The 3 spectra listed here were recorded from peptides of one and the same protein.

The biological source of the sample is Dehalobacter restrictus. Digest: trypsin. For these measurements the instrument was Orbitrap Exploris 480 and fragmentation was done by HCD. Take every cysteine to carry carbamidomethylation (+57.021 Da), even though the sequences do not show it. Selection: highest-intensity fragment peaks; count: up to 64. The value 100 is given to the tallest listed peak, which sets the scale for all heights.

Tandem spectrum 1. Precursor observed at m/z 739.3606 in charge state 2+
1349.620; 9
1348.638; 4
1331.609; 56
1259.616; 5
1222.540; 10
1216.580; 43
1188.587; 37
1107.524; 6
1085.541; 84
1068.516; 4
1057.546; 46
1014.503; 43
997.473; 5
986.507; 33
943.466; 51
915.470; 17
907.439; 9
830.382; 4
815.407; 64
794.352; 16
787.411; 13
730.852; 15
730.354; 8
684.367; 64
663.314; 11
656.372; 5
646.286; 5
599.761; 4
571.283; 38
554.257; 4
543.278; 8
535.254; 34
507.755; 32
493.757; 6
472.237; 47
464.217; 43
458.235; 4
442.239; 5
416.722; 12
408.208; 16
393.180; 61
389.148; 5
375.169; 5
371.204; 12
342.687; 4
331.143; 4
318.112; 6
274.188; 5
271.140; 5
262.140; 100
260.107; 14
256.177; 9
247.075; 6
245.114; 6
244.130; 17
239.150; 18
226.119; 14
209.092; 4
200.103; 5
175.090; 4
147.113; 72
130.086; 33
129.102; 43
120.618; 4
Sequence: VRDAEIMQAAMDK
Assignment confidence: 99%
Close rivals: nothing close
Fragment assignments:
m/z 129.102: y(1)-H2O
m/z 130.086: y(1)-NH3
m/z 147.113: y(1)
m/z 200.103: internal-QA
m/z 239.150: b(2)-NH3
m/z 244.130: y(2)-H2O
m/z 245.114: y(2)-NH3
m/z 247.075: internal-MD
m/z 256.177: b(2)
m/z 260.107: internal-MQ
m/z 262.140: y(2)
m/z 271.140: internal-QAA
m/z 318.112: internal-AMD
m/z 331.143: internal-MQA
m/z 342.687: b(6)^2
m/z 371.204: b(3)
m/z 375.169: y(3)-H2O
m/z 389.148: internal-AAMD
m/z 393.180: y(3)
m/z 408.208: b(7)^2
m/z 442.239: b(4)
m/z 464.217: y(4)
m/z 472.237: b(8)^2
m/z 507.755: b(9)^2
m/z 535.254: y(5)
m/z 543.278: b(10)^2
m/z 554.257: y(10)^2
m/z 571.283: b(5)
m/z 646.286: y(6)-NH3
m/z 656.372: a(6)
m/z 663.314: y(6)
m/z 684.367: b(6)
m/z 730.354: p-H2O^2
m/z 730.852: p-NH3^2
m/z 787.411: a(7)
m/z 794.352: y(7)
m/z 815.407: b(7)
m/z 907.439: y(8)
m/z 915.470: a(8)
m/z 943.466: b(8)
m/z 986.507: a(9)
m/z 997.473: b(9)-NH3
m/z 1014.503: b(9)
m/z 1057.546: a(10)
m/z 1068.516: b(10)-NH3
m/z 1085.541: b(10)
m/z 1107.524: y(10)
m/z 1188.587: a(11)
m/z 1216.580: b(11)
m/z 1222.540: y(11)
m/z 1331.609: b(12)

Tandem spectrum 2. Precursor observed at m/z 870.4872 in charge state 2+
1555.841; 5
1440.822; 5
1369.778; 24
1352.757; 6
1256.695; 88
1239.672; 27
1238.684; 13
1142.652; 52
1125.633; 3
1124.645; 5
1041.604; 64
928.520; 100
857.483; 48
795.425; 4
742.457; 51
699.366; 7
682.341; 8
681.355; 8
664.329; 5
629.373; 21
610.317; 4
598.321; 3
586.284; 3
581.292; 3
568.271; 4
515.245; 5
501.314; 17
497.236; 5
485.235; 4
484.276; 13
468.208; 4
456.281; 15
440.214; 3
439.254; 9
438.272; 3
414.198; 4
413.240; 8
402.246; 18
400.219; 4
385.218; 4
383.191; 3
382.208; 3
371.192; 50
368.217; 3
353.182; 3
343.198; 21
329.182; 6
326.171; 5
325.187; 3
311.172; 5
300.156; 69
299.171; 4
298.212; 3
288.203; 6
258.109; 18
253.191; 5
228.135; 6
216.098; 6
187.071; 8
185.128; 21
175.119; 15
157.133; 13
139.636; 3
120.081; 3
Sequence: LADALNTLADLQVNIR
Assignment confidence: 99%
Close rivals: nothing close
Fragment assignments:
m/z 157.133: a(2)
m/z 175.119: y(1)
m/z 185.128: b(2)
m/z 187.071: internal-AD
m/z 216.098: internal-NT
m/z 228.135: internal-LN
m/z 258.109: internal-ADA
m/z 288.203: y(2)
m/z 299.171: internal-ALN
m/z 300.156: b(3)
m/z 311.172: internal-LNT-H2O
m/z 329.182: internal-LNT
m/z 343.198: a(4)
m/z 353.182: b(4)-H2O
m/z 371.192: b(4)
m/z 385.218: y(3)-NH3
m/z 400.219: internal-ALNT
m/z 402.246: y(3)
m/z 413.240: internal-LADL
m/z 414.198: internal-DALN
m/z 456.281: a(5)
m/z 484.276: b(5)
m/z 501.314: y(4)
m/z 581.292: b(6)-NH3
m/z 598.321: b(6)
m/z 629.373: y(5)
m/z 681.355: b(7)-H2O
m/z 682.341: b(7)-NH3
m/z 699.366: b(7)
m/z 742.457: y(6)
m/z 795.425: b(8)-NH3
m/z 857.483: y(7)
m/z 928.520: y(8)
m/z 1041.604: y(9)
m/z 1124.645: y(10)-H2O
m/z 1125.633: y(10)-NH3
m/z 1142.652: y(10)
m/z 1238.684: y(11)-H2O
m/z 1256.695: y(11)
m/z 1352.757: y(12)-NH3
m/z 1369.778: y(12)
m/z 1440.822: y(13)
m/z 1555.841: y(14)

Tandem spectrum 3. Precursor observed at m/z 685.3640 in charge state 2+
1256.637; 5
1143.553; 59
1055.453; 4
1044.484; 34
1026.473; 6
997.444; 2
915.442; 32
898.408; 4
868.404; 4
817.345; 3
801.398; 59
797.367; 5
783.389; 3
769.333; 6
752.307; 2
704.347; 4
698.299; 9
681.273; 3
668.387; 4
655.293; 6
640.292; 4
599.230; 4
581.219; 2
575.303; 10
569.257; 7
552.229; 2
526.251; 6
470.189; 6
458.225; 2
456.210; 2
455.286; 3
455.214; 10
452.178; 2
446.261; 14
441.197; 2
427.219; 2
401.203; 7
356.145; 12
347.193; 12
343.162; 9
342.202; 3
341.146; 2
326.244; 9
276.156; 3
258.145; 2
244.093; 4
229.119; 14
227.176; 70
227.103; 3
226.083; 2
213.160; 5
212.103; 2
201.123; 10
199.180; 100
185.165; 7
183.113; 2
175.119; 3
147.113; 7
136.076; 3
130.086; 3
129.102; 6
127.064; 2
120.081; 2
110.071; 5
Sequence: IIVENPEEVAEK
Assignment confidence: 99%
Close rivals: nothing close
Fragment assignments:
m/z 129.102: y(1)-H2O
m/z 130.086: y(1)-NH3
m/z 147.113: y(1)
m/z 185.165: internal-IV-CO
m/z 199.180: a(2)
m/z 201.123: internal-VE-CO
m/z 212.103: internal-NP
m/z 213.160: internal-IV
m/z 226.083: internal-EN-H2O
m/z 227.103: internal-PE
m/z 227.176: b(2)
m/z 229.119: internal-VE
m/z 244.093: internal-EN
m/z 258.145: y(2)-H2O
m/z 276.156: y(2)
m/z 326.244: b(3)
m/z 341.146: internal-ENP
m/z 342.202: internal-IVE
m/z 343.162: internal-VEN
m/z 347.193: y(3)
m/z 356.145: internal-PEE
m/z 401.203: y(7)^2
m/z 446.261: y(4)
m/z 455.214: internal-PEEV
m/z 455.286: b(4)
m/z 458.225: y(8)^2
m/z 470.189: internal-ENPE
m/z 526.251: internal-PEEVA
m/z 575.303: y(5)
m/z 655.293: internal-PEEVAE
m/z 704.347: y(6)
m/z 783.389: y(7)-H2O
m/z 801.398: y(7)
m/z 898.408: y(8)-NH3
m/z 915.442: y(8)
m/z 1026.473: y(9)-H2O
m/z 1044.484: y(9)
m/z 1143.553: y(10)
m/z 1256.637: y(11)

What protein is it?
Amino acid-binding protein (GQ588_11135, A0A857DL44).

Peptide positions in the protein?
LADALNTLADLQVNIR (15-30), IIVENPEEVAEK (45-56), VRDAEIMQAAMDK (115-127).

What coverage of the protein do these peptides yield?
31% of the protein: 41 of 131 residues.